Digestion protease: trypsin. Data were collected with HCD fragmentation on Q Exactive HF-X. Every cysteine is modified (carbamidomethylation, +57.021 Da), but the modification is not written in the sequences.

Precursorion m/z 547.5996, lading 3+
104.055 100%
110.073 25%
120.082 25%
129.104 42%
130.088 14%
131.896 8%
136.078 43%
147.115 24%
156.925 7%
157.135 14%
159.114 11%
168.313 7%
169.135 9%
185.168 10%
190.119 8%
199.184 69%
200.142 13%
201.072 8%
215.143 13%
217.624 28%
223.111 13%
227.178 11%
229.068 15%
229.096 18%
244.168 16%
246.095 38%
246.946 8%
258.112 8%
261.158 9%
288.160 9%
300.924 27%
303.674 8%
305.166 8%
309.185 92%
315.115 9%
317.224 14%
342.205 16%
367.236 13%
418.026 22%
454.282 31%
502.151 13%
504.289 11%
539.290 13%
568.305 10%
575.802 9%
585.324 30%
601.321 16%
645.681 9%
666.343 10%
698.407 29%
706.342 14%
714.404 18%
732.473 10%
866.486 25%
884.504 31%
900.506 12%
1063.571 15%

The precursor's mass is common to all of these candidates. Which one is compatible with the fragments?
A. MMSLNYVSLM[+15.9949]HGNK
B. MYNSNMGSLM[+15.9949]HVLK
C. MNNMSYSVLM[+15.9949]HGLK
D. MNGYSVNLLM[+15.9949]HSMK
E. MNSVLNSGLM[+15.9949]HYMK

C
A count of matched b and y ions gives 2 for A, 2 for B, 10 for C, 2 for D and 2 for E.

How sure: 98%
Ions assigned:
| m/z | ion |
|---|---|
| 104.06 | immonium M |
| 136.08 | immonium Y |
| 129.10 | y1-H2O |
| 246.10 | b2 |
| 454.28 | y4 |
| 110.07 | immonium H |
| 147.12 | y1 |
| 714.40 | y6 |
| 601.32 | y5 |
| 229.07 | b2-NH3 |
| 1063.57 | y9 |
| 317.22 | y3 |
| 130.09 | y1-NH3 |
| 900.51 | y8 |
| 159.11 | y3++ |
| 575.80 | y10++ |